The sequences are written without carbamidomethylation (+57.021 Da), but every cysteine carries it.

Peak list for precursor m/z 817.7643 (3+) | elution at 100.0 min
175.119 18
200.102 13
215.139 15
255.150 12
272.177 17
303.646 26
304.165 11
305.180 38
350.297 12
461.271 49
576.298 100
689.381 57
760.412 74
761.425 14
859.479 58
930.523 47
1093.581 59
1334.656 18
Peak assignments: 305.180 (y(3) +TGK), 461.271 (y(5) +GV), 576.298 (y(6) +N(deam)), 689.381 (y(7) +I), 760.412 (y(8) +A), 859.479 (y(9) +V), 930.523 (y(10) +A), 1093.581 (y(11) +Y), 200.102 (int. AQ), 304.165 (int. GFV)
Best match: QKELIEDAQGFVYAVAIN(deam)GVTGK (highly likely, 90%)
Molecular formula: C110H175N27O36 | Precursor mass error: +0.7 ppm | Intensity explained: 79% | Bonds covered: 8 of 22 | Observed mass: 2450.271 Da

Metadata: This one is from Streptococcus mutans serotype C. The sample: material: cytoplasmic membrane; medium: Terleckyj defined medium; genotype: srtA deletion. Digestion: trypsin. Instrument | Q Exactive HF.